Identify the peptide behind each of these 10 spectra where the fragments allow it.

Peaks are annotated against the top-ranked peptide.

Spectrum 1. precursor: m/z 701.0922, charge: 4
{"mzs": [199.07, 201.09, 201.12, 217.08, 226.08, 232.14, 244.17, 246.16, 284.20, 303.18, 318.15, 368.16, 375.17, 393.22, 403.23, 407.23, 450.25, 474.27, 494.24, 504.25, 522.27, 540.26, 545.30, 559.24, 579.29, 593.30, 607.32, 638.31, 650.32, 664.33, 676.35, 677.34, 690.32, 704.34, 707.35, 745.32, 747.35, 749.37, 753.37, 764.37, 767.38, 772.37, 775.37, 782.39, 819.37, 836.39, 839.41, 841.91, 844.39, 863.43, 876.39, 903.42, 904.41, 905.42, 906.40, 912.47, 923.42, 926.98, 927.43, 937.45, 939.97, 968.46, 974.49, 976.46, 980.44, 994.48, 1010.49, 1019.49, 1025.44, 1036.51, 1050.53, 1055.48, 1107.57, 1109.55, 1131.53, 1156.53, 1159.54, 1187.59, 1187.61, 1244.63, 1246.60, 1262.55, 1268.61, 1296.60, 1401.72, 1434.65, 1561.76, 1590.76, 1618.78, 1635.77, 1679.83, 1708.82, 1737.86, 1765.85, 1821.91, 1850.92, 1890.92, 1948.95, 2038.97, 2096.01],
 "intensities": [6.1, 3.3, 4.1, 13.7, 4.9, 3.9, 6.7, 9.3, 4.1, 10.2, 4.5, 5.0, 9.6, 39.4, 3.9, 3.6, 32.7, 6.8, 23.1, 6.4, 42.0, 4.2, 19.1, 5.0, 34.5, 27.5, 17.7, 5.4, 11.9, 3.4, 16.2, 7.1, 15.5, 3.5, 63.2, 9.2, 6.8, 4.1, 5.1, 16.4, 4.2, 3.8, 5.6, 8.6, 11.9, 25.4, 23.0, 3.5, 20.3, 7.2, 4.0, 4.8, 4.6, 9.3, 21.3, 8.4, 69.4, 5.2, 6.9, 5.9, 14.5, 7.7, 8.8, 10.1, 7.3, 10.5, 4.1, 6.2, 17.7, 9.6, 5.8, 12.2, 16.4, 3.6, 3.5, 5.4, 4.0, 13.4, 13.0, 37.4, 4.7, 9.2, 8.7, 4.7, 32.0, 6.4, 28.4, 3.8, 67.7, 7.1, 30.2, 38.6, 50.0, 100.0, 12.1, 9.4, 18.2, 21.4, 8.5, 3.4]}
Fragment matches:
internal SE-18: 199.07
internal AE: 201.09
internal LS: 201.12
internal SE: 217.08
y2: 246.16
b3: 284.20
internal PGY: 318.15
internal YGF: 368.16
internal PGYG: 375.17
y3: 393.22
y4-18: 504.25
y4: 522.27
b15^3: 540.26
y5: 593.30
b5: 607.32
b6: 664.33
y6-17: 690.32
y6: 707.35
b14-18^2: 772.37
y7-17: 819.37
y7: 836.39
b8: 863.43
y8-18: 905.42
y8-17: 906.40
y8: 923.42
b17^2: 939.97
b18-18^2: 974.49
b9-18: 976.46
b9: 994.48
y9-17: 1019.49
y9: 1036.51
b10: 1107.57
b21-18^2: 1131.53
b11: 1244.63
b14: 1561.76
b15: 1618.78
a16: 1737.86
b16: 1765.85
b18-17: 1948.95
Top candidate: IAVEH[+57.0215]GAQMIHPGYGFLSENAEFAR 0.30; alternatively [+57.0215]-IAVEHGAQMIHPGYGFLSENAEFAR 0.30; alternatively IAVE[+57.0215]HGAQMIHPGYGFLSENAEFAR 0.15
The doubt is over which residue is modified.
Precursor neutral mass: 2800.340 Da

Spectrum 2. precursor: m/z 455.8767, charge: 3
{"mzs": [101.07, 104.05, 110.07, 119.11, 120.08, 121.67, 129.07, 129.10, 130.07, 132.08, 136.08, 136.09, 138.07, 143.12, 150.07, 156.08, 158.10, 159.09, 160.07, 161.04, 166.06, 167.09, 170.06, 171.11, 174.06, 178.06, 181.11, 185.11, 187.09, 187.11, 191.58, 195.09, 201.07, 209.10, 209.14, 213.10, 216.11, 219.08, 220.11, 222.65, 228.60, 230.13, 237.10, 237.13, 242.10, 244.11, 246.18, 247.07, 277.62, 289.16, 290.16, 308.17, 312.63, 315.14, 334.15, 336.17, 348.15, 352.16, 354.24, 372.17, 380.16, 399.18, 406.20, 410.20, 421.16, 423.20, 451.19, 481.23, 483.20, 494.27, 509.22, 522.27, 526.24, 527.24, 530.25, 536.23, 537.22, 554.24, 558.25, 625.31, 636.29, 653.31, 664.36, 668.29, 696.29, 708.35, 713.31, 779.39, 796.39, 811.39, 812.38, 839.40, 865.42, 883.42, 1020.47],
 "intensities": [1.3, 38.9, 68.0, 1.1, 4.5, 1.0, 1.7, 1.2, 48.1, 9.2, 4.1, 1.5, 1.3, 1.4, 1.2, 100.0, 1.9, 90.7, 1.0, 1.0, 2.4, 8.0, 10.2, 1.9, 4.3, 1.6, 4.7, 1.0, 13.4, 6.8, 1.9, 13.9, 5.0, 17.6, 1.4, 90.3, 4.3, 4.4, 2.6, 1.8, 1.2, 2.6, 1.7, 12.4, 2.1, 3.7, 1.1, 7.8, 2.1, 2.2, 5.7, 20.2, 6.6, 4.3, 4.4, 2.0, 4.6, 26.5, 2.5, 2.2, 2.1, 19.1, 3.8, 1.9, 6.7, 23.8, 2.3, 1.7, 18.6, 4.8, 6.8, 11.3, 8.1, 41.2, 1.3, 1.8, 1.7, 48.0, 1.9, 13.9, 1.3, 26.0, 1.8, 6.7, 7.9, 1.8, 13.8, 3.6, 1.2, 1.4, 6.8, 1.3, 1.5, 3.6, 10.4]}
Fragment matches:
internal AG-28: 101.07
M immonium: 104.05
H immonium: 110.07
internal AG: 129.07
y1-18: 138.07
internal AV-28: 143.12
y1: 156.08
W immonium: 159.09
internal AV: 171.11
internal HA-28: 181.11
y2-18: 195.09
internal HA: 209.10
internal VH-28: 209.14
y2: 213.10
internal GW-28: 216.11
a2: 219.08
y4^2: 228.60
internal VH: 237.13
b4^2: 242.10
internal GW: 244.11
b2: 247.07
b5^2: 277.62
internal VHA: 308.17
internal WAG: 315.14
internal DVH: 352.16
internal AGWG: 372.17
y3: 399.18
internal DVHA: 423.20
b4: 483.20
a5: 526.24
y5: 527.24
b5-18: 536.23
b5: 554.24
a6: 625.31
b6: 653.31
y6: 713.31
a7: 811.39
y7: 812.38
b7: 839.40
y8: 883.42
y9: 1020.47
Top candidate: MDVHAVWAGWGH 0.99
Precursor error: -0.1 ppm
Matched intensity: 76%
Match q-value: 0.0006
Precursor neutral mass: 1364.608 Da

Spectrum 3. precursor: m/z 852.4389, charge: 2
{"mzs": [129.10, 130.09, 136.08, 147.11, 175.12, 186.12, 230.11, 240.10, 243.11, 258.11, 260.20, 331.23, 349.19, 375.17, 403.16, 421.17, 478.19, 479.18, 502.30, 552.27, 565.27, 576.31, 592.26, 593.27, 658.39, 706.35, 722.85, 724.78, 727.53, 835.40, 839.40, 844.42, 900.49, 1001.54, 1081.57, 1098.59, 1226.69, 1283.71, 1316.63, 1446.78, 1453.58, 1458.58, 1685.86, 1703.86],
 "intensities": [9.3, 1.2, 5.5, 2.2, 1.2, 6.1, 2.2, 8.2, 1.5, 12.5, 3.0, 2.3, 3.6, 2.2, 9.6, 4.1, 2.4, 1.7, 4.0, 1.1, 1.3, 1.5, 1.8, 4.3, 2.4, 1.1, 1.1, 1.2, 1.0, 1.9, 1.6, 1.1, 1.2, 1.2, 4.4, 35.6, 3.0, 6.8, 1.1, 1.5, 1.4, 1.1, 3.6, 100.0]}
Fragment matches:
y1-18: 129.10
y1-17: 130.09
Y immonium: 136.08
y1: 147.11
internal GK: 186.12
a3: 230.11
b3-18: 240.10
internal NQ: 243.11
b3: 258.11
y2: 260.20
internal YGK: 349.19
b4-18: 403.16
b4: 421.17
b5: 478.19
y4: 502.30
y6: 658.39
b14^2: 722.85
y8: 900.49
y9: 1001.54
y10-17: 1081.57
y10: 1098.59
y11: 1226.69
y12: 1283.71
b13: 1316.63
y13: 1446.78
p: 1703.86
Top candidate: [+27.9949]-GATYGKPTNQGVNQLK 0.65; alternatively GAT[+27.9949]YGKPTNQGVNQLK 0.20
The doubt is over which residue is modified.
Precursor neutral mass: 1702.863 Da

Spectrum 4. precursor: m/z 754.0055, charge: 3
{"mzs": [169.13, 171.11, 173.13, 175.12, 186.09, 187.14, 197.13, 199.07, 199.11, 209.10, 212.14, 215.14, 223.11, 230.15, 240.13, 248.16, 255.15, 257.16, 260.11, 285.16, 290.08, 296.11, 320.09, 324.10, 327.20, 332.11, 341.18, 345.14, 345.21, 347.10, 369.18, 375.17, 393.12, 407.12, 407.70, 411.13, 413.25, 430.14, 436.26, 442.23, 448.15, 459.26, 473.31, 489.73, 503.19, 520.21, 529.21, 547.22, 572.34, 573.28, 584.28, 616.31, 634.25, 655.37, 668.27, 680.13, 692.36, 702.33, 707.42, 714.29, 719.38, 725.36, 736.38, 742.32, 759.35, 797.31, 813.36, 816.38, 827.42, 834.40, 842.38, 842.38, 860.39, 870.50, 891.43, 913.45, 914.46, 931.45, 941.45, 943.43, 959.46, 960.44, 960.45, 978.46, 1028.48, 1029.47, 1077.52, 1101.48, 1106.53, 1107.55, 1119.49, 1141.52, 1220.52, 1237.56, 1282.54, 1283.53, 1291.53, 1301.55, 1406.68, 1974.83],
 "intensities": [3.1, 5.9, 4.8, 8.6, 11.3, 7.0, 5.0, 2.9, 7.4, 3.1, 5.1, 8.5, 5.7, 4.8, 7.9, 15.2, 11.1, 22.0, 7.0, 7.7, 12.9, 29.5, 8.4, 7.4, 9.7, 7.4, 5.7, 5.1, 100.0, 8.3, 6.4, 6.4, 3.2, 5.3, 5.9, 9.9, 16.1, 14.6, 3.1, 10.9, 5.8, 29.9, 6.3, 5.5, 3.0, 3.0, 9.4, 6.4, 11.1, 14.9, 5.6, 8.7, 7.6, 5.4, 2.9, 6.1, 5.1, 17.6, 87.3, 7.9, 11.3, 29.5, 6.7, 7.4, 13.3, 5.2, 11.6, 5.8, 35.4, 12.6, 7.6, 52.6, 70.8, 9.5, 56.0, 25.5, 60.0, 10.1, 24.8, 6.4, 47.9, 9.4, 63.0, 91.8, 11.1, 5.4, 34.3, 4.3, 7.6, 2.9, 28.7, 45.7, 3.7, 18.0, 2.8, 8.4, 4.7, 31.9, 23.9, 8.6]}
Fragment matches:
internal PT-28: 171.11
internal AGG: 186.09
internal PT: 199.11
y2-18: 230.15
b3-17: 240.13
y2: 248.16
b3: 257.16
internal VC[+57.0215]: 260.11
internal AGGV: 285.16
internal C[+57.0215]E: 290.08
internal C[+57.0215]Y-28: 296.11
internal GDM[+15.9949]: 320.09
internal C[+57.0215]Y: 324.10
y3-18: 327.20
y3: 345.21
internal C[+57.0215]EG: 347.10
internal M[+15.9949]LN: 375.17
internal C[+57.0215]YS-18: 393.12
internal SGDM[+15.9949]: 407.12
internal C[+57.0215]YS: 411.13
b5: 413.25
y4-17: 442.23
internal C[+57.0215]EGT: 448.15
y4: 459.26
y9^2: 489.73
y5: 572.34
b6: 573.28
y6-64: 655.37
b7: 702.33
y6: 719.38
b8-17: 742.32
b8: 759.35
y8-64: 827.42
y7: 834.40
b9-18: 842.38
b9: 860.39
y8: 891.43
y9-64: 914.46
b10-18: 941.45
b10: 959.46
y9-18: 960.44
y9: 978.46
y10-64: 1077.52
b11-18: 1101.48
b11: 1119.49
y10: 1141.52
y11-64: 1237.56
b12: 1282.54
y11-18: 1283.53
y11: 1301.55
Top candidate: KAGGVC[+57.0215]EGTVC[+57.0215]YSGDM[+15.9949]LNPTK 0.99
Precursor error: -1.0 ppm
Matched intensity: 67%
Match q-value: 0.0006
Precursor neutral mass: 2258.995 Da

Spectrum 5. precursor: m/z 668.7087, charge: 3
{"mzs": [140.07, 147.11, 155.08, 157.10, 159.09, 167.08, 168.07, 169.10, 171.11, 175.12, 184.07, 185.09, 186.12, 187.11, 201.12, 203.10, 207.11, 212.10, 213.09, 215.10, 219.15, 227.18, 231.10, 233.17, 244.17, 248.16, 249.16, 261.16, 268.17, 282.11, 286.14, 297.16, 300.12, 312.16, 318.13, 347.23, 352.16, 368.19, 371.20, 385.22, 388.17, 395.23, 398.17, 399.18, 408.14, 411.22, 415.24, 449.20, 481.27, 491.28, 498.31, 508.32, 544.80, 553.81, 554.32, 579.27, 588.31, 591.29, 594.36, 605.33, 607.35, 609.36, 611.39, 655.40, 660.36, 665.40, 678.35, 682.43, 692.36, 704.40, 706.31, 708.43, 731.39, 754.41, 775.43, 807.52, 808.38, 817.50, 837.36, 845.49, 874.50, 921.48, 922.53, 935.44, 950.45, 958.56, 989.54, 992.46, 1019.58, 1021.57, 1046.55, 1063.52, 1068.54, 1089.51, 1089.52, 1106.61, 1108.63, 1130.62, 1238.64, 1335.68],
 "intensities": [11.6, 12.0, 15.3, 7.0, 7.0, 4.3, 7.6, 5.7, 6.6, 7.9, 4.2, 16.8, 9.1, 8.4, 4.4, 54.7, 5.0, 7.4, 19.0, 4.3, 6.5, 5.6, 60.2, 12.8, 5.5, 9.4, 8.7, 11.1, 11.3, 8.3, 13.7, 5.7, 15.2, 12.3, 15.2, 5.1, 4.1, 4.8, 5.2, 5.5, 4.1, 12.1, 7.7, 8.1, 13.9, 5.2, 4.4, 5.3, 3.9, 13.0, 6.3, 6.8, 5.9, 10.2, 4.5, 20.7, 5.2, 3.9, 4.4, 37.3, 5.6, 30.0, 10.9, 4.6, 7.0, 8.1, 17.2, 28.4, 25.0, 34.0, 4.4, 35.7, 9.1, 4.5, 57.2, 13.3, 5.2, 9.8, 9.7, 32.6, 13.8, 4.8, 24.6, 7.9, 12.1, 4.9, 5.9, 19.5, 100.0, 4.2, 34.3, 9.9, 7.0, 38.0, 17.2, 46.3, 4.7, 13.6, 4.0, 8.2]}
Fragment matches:
y1: 147.11
internal LGD: 286.14
y3: 347.23
b3-17: 368.19
b3: 385.22
internal YLGD: 449.20
b4-17: 481.27
y5: 491.28
y6-17: 588.31
b5-17: 594.36
y6: 605.33
b5: 611.39
b6-17: 665.40
b6: 682.43
y7: 704.40
y8: 775.43
a7: 817.50
b7: 845.49
y9: 874.50
b8: 958.56
y10: 989.54
y11: 1046.55
b10: 1130.62
Top candidate: AQK[+57.0215]LLAYLGDVAVNGSSIK 0.45; alternatively [+57.0215]-AQKLLAYLGDVAVNGSSIK 0.30
The doubt is over which residue is modified.
Precursor neutral mass: 2003.104 Da

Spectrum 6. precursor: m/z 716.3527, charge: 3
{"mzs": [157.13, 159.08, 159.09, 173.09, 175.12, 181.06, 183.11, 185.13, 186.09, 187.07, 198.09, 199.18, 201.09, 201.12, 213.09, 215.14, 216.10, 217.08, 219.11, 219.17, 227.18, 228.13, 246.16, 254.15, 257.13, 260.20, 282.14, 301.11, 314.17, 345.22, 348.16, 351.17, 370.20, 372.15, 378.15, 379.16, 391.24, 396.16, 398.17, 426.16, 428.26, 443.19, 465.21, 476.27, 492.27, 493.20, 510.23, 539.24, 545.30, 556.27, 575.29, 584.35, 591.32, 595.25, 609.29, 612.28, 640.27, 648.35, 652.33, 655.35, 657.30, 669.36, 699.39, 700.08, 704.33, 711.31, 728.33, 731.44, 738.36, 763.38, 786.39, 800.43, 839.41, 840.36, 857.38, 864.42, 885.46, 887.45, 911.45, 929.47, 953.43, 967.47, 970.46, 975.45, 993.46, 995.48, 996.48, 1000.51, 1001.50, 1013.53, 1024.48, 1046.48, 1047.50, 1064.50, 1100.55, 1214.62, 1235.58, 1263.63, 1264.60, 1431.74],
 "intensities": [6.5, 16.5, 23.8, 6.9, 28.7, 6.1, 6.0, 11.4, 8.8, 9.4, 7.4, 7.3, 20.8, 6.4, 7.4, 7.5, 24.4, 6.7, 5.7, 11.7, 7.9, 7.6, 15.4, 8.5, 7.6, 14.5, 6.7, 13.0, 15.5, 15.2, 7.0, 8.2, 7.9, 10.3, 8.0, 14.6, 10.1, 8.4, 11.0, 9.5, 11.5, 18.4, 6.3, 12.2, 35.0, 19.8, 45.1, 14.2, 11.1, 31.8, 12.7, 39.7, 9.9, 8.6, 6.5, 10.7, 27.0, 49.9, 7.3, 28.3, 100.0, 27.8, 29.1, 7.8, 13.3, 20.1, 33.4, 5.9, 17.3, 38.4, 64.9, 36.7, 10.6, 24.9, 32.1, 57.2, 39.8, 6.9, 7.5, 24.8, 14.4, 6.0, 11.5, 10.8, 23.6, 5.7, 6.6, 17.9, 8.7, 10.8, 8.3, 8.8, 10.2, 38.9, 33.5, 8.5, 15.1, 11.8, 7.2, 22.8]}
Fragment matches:
internal LA-28: 157.13
internal AE-28: 173.09
y1: 175.12
internal LA: 185.13
b2: 186.09
internal IL-28: 199.18
internal AE: 201.09
internal TD: 217.08
internal FA: 219.11
internal IL: 227.18
y2: 246.16
b3-17: 282.14
internal AEI: 314.17
y3: 345.22
internal FAE: 348.16
b4-17: 379.16
y4-64: 428.26
y4: 492.27
b5-17: 493.20
b5: 510.23
y6-64: 584.35
y5: 591.32
b6-17: 640.27
y6: 648.35
b6: 657.30
b7-17: 711.31
b7: 728.33
y7: 763.38
y8-64: 800.43
b8-17: 840.36
b8: 857.38
y8: 864.42
y9-64: 929.47
b9-17: 953.43
b9: 970.46
y9-18: 975.45
y9: 993.46
y10-64: 1000.51
y19-17^2: 1001.50
y10-18: 1046.48
y10: 1064.50
Top candidate: QGLN[-17.0265]NFAEILAETDGVM[+15.9949]VAR 0.55; alternatively QGLNN[-17.0265]FAEILAETDGVM[+15.9949]VAR 0.15
The doubt is over which residue is modified.
Precursor neutral mass: 2146.036 Da

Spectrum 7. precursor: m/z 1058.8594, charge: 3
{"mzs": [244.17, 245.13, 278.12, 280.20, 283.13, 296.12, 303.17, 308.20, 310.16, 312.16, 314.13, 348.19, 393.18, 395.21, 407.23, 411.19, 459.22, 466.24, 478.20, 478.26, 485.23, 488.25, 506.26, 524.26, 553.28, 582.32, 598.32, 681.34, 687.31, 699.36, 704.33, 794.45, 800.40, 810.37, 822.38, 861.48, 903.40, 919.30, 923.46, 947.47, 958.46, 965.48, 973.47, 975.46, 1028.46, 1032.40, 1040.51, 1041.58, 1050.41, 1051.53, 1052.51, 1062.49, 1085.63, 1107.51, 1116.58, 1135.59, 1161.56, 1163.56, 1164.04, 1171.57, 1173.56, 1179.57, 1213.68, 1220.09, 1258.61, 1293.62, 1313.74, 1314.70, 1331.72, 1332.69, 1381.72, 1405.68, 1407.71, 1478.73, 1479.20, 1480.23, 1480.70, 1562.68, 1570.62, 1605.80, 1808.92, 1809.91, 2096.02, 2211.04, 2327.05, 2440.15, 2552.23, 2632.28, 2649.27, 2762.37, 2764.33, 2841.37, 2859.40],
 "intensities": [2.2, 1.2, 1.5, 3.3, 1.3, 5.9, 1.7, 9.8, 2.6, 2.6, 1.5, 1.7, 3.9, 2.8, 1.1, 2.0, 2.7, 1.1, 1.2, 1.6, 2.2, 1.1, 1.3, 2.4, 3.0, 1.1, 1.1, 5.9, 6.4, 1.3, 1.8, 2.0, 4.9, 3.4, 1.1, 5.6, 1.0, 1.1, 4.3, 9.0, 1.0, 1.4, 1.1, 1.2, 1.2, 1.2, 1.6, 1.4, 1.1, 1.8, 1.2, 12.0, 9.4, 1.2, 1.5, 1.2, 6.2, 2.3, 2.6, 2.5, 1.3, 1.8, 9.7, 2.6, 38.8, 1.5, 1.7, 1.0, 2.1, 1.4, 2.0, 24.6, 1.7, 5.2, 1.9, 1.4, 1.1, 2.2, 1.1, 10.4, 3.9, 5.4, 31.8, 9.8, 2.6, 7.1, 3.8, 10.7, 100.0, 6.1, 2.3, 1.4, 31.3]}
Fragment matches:
b3-18: 296.12
y2: 303.17
internal PPL: 308.20
b3: 314.13
b4-18: 393.18
b4: 411.19
y3: 466.24
b5-18: 506.26
b5: 524.26
y4: 553.28
y5: 681.34
y6: 810.37
y7: 923.46
y8: 1051.53
p-17^3: 1052.51
y9-18: 1161.56
y19^2: 1163.56
b21-17^2: 1173.56
y9: 1179.57
y20^2: 1220.09
y10: 1293.62
y25^2: 1478.73
y17: 2096.02
y18: 2211.04
y21: 2552.23
y22-17: 2632.28
y22: 2649.27
y23: 2762.37
y24-18: 2841.37
y24: 2859.40
Top candidate: ESPPLPILDDFREGEALNQQLEQSYQR via the M+2 peak 0.99
Matched intensity: 54%
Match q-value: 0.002
Precursor neutral mass: 3173.556 Da (M+2 peak)

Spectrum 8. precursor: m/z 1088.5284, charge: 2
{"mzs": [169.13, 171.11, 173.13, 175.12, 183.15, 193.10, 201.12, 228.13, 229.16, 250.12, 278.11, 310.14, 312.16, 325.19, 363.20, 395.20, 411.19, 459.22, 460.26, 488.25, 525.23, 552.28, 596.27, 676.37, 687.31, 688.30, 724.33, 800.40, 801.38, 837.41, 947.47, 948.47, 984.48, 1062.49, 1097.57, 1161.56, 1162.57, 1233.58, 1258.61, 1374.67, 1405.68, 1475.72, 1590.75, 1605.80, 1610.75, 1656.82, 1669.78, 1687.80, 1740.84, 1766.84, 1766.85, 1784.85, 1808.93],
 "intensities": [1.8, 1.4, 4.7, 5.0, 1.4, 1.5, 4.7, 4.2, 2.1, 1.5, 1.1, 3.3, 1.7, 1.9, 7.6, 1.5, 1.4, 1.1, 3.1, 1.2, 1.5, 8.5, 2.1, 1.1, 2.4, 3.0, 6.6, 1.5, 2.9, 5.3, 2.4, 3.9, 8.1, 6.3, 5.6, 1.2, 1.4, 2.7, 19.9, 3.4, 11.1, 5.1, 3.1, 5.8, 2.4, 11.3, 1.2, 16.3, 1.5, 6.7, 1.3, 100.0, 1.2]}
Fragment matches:
b2: 171.11
y1: 175.12
b3: 228.13
internal NY-28: 250.12
internal NY: 278.11
internal PPD: 310.14
internal PPDT: 411.19
a5: 460.26
b5: 488.25
internal PPDTN: 525.23
y4: 552.28
internal PPDTNY: 688.30
y6: 724.33
b8: 801.38
y7: 837.41
y8: 984.48
y9: 1097.57
y11: 1374.67
y12: 1475.72
y13: 1590.75
y14-18: 1669.78
y14: 1687.80
y15-18: 1766.84
y15: 1784.85
Top candidate: IGGYPPDTNYLFLGDYVDR via the M+1 peak 0.99
Matched intensity: 65%
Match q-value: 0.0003
Precursor neutral mass: 2175.042 Da (M+1 peak)

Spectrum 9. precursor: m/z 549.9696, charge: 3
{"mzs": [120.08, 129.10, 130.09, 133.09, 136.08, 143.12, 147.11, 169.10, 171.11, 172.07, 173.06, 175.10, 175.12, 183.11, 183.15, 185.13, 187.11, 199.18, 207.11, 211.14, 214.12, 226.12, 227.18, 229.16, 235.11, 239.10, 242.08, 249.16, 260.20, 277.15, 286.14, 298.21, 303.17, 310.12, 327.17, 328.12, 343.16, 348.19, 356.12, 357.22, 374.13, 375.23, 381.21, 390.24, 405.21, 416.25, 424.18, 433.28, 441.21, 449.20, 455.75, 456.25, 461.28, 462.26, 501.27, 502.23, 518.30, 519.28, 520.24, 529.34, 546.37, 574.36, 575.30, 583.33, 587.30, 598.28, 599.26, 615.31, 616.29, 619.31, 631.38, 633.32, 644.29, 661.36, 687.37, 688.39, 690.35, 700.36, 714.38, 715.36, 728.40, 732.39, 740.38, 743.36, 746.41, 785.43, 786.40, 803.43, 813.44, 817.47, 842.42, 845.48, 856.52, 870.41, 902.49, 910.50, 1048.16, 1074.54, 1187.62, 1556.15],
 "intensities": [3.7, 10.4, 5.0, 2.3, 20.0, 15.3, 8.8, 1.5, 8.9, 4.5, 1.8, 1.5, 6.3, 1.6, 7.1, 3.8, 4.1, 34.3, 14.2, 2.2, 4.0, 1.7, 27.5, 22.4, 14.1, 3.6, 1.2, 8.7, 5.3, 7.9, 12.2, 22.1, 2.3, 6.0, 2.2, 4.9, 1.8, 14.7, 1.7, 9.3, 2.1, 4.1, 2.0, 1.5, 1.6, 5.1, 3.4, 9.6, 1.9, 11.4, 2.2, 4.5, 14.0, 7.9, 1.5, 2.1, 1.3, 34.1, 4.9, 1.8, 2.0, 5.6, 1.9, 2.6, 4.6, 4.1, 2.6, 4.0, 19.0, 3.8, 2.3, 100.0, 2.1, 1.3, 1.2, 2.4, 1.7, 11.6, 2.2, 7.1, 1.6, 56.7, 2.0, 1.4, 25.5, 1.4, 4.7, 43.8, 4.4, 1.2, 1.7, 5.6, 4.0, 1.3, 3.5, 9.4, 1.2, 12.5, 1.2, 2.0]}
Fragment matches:
y1-18: 129.10
y1-17: 130.09
Y immonium: 136.08
internal LG-28: 143.12
y1: 147.11
internal LG: 171.11
internal NG: 172.07
internal GD: 173.06
internal LA: 185.13
a2: 199.18
internal AY-28: 207.11
internal VN: 214.12
b2: 227.18
internal AY: 235.11
internal YL-28: 249.16
y2: 260.20
internal YL: 277.15
internal LGD: 286.14
b3: 298.21
internal GDVA: 343.16
internal LAY: 348.19
y3-18: 357.22
internal NGSS[+27.9949]: 374.13
y3: 375.23
internal AYLG: 405.21
a4: 433.28
internal YLGD: 449.20
b4: 461.28
y4: 462.26
y5-18: 501.27
y5: 519.28
a5: 546.37
b5: 574.36
y6-18: 615.31
y6-17: 616.29
b6: 631.38
y6: 633.32
y7-18: 714.38
y7-17: 715.36
b7-18: 728.40
y7: 732.39
b7: 746.41
y8-17: 786.40
y8: 803.43
b8: 845.48
y9: 902.49
y11: 1074.54
Top candidate: LLAYLGDVAVNGSS[+27.9949]IK 0.85
Precursor error: -0.6 ppm
Matched intensity: 78%
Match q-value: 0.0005
Precursor neutral mass: 1646.887 Da

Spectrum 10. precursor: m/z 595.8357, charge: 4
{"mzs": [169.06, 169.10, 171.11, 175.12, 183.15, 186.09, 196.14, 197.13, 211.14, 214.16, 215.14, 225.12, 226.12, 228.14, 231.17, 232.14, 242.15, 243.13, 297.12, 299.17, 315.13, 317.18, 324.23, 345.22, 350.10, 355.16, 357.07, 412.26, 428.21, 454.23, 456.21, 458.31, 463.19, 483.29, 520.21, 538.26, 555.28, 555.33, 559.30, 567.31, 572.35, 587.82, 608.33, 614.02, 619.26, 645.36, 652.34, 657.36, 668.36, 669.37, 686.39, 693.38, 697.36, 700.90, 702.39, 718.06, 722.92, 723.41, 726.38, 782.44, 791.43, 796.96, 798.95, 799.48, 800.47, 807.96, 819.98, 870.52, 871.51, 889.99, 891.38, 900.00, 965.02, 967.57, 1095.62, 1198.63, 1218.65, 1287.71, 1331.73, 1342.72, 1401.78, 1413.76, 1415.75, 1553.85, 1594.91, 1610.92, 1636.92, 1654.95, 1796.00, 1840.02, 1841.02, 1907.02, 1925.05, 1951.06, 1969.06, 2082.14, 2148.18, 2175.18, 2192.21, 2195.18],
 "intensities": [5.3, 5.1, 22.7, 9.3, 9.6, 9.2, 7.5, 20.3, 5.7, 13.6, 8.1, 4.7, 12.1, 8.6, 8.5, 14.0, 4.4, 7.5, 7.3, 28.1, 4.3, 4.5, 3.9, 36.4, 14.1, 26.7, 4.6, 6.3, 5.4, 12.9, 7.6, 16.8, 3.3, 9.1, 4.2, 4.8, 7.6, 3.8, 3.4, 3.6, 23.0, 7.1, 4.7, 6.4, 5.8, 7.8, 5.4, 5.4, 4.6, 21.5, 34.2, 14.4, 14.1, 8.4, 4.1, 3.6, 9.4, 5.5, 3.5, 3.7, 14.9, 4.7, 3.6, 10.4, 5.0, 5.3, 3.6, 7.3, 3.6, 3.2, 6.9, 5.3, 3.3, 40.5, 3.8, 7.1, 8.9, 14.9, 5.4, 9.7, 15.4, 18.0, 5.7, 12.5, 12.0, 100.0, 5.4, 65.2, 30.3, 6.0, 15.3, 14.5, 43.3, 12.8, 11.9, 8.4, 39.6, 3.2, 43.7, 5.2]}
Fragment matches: -
Top candidate: not identified
Precursor neutral mass: 2379.314 Da

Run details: Species of origin: Sordaria macrospora. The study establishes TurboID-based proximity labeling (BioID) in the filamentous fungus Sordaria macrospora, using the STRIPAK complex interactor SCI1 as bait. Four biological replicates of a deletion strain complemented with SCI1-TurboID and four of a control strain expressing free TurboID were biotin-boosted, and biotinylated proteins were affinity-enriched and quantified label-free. Enzymatic digestion was performed using trypsin. The experiment used Q Exactive HF as its mass spectrometer. Multiply charged fragments may be listed at their singly charged m/z, since the data were charge-deconvoluted.